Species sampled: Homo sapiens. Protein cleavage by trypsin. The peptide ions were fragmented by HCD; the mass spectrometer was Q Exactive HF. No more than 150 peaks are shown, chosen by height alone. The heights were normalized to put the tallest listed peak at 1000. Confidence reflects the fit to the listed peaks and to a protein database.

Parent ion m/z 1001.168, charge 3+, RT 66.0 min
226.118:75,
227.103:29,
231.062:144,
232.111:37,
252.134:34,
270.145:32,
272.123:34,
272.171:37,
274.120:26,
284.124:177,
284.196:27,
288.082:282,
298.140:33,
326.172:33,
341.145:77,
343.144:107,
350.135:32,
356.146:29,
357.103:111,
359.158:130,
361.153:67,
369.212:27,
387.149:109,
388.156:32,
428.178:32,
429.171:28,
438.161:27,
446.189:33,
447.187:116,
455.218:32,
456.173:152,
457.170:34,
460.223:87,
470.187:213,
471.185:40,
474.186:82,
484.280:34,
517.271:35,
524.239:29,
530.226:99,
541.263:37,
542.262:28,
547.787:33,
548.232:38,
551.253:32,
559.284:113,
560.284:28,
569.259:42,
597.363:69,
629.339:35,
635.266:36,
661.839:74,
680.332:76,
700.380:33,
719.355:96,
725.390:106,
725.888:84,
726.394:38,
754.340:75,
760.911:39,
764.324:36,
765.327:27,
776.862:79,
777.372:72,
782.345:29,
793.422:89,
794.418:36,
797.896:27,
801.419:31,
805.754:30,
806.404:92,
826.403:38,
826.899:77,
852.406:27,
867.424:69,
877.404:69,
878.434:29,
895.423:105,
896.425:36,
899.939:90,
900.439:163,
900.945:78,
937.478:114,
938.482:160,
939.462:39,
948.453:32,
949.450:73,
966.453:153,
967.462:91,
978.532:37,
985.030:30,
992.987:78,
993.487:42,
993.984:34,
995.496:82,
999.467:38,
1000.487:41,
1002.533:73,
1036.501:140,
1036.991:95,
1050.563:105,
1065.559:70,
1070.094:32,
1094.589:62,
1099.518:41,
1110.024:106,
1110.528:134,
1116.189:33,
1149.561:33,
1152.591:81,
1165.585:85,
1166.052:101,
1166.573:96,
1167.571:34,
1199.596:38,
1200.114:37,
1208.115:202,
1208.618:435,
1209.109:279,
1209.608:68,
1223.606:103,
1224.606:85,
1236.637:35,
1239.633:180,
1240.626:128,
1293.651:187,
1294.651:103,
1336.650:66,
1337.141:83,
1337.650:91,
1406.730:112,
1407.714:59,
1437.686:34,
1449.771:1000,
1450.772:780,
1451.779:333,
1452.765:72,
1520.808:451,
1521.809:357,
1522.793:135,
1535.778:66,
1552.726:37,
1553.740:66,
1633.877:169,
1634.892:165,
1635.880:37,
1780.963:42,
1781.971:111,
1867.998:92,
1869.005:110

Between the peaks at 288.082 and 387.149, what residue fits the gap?
Gap: 99.067 | Match: valine (V) | Residue mass: 99.068

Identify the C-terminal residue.
Arginine [R].

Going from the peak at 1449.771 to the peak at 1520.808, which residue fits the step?
That is a gap of 71.037, so it matches alanine (A) (residue mass 71.037).

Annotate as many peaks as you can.
517.27: y4, 680.33: y5 +Y, 793.42: y6 +L, 978.53: y7 +K[+57.0215], 1065.56: y8 +S, 1152.59: y9 +S, 1239.63: y10 +S, 1449.77: y12 +PI, 725.39: y12 2+, 1520.81: y13 +A, 760.91: y13 2+, 1633.88: y14 +L, 1780.96: y15 +F, 1868.00: y16 +S, 985.03: y17 2+ +T, 1208.12: y21 2+, 231.06: b2 +DD, 288.08: b3 +G, 387.15: b4 +V, 474.19: b5 +S, 1552.73: b15, 1199.60: y21-NH3 2+, 456.17: b5-H2O, 569.26: b6-H2O, 359.16: a4, 446.19: a5, 995.50: precursor-NH3 3+, 272.12: int(DGV), 284.12: int(PGE), 350.14: int(GEY), 369.21: int(APIS), 447.19: int(PGEY), 548.23: int(PGEYT), 635.27: int(PGEYTS), 388.16: b4 isotope, 725.89: y12 2+ isotope, 726.39: y12 2+ 2nd isotope, 794.42: y6 isotope, 1208.62: y21 2+ isotope, 1240.63: y10 isotope, 1450.77: y12 isotope, 1451.78: y12 2nd isotope, 1521.81: y13 isotope, 1553.74: b15 isotope, 1634.89: y14 isotope, 1869.01: y16 isotope

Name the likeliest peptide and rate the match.
DDGVSIPGEYTSFLAPISSSK[+57.0215]LYNEVR, 0.90

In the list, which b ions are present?
b2, b3, b4, b5 and b15.

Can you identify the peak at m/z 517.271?
The ion observed at m/z 517.271 is y4. It represents the last 4 residues (NEVR), charge 1+.